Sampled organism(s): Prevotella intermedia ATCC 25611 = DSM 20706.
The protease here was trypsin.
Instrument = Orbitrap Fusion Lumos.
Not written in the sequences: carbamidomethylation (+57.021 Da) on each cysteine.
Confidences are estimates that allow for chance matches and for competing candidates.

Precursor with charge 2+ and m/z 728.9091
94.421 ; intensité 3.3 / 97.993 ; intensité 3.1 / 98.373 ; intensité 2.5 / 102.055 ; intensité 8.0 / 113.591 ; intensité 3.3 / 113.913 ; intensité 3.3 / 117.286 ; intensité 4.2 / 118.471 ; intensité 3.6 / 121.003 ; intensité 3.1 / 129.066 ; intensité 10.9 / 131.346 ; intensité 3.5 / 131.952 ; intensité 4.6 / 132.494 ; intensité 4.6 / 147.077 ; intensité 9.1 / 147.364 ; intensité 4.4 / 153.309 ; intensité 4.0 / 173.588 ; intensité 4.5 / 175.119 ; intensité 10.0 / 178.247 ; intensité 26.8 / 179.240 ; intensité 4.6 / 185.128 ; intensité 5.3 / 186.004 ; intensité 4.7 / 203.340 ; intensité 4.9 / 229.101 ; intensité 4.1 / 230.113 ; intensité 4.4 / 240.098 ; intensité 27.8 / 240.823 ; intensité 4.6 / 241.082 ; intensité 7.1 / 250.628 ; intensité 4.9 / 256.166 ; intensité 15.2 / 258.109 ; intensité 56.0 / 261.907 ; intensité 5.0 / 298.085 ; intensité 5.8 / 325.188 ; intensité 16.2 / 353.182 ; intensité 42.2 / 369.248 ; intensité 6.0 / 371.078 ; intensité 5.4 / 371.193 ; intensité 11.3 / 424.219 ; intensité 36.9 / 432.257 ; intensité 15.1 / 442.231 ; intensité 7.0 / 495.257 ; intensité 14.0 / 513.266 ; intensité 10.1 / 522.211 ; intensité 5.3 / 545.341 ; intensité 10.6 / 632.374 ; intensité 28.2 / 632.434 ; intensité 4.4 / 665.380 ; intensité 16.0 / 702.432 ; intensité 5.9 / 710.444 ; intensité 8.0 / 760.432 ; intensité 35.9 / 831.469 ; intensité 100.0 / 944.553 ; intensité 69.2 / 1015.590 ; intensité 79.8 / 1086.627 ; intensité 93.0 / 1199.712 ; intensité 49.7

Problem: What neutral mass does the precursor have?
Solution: Taking the proton mass 1.00728 off the m/z and then multiplying by 2 gives 1455.804 Da.

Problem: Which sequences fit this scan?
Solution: EQIAALAQSIGSLR
Confidence in the match: firm

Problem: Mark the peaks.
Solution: 102.06 [a1] | 175.12 [y1] | 185.13 [int IA] | 230.11 [a2] | 240.10 [b2-H2O] | 241.08 [b2-NH3] | 256.17 [int IAA] | 258.11 [b2] | 353.18 [b3-H2O] | 369.25 [int IAAL] | 371.19 [b3] | 424.22 [b4-H2O] | 432.26 [y4] | 442.23 [b4] | 495.26 [b5-H2O] | 513.27 [b5] | 545.34 [y5] | 632.37 [y6] | 760.43 [y7] | 831.47 [y8] | 944.55 [y9] | 1015.59 [y10] | 1086.63 [y11] | 1199.71 [y12]

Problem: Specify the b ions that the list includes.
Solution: b2, b3, b4 and b5.

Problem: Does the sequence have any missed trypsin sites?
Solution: No missed sites.